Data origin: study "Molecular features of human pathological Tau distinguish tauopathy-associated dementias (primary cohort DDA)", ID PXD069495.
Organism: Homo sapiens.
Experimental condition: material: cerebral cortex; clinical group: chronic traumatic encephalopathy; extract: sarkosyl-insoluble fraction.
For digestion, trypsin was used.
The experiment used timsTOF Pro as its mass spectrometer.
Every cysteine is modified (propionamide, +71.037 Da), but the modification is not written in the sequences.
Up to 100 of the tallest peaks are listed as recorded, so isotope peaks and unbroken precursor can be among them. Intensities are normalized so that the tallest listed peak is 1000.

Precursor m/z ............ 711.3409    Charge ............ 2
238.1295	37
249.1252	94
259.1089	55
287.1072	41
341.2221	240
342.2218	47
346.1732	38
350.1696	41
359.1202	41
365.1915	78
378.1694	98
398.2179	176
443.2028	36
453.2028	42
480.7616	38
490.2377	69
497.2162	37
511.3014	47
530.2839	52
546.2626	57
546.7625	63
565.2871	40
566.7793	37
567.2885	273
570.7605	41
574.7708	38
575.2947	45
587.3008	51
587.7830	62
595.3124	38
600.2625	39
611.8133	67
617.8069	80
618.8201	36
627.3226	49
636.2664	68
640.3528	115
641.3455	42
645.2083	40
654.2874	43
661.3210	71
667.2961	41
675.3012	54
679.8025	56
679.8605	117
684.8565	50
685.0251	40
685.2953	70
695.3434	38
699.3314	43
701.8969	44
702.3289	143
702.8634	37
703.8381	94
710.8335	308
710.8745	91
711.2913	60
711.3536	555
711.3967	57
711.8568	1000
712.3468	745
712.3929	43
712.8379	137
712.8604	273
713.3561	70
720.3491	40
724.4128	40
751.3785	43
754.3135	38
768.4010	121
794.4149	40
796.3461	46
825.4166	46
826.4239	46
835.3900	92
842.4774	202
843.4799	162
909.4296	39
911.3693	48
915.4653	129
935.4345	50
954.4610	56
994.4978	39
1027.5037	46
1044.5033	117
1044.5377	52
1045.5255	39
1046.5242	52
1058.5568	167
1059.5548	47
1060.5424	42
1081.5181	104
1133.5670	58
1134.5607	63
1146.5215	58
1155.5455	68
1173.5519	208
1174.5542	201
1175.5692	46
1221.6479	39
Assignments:
  398.2179 y3+ +HNK
  511.3014 y4+ +L
  640.3528 y5+ +E
  768.4010 y6+ +Q
  915.4653 y7+ +F
  1044.5033 y8+ +E
  1173.5519 y9+ +E
  249.1252 b2+ +TF
  378.1694 b3+ +E
  654.2874 b5+ +EF
  911.3693 b7+ +QE
  751.3785 y6-NH3+
  1027.5037 y8-NH3+
  1155.5455 y9-H2O+
  636.2664 b5-H2O+
  350.1696 a3+
  702.3289 prec-H2O++
  1174.5542 y9+ iso1
Candidates, best first:
#1 TFEEFQELHNK 99%
PTMs: none
Molecular formula: C64H92N16O21
Precursor mass error: +3.5 ppm
Matched intensity: 19%
Bonds covered: 7 of 10
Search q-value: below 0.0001
Residues whose order the peaks leave open: T1-F2, H9-K11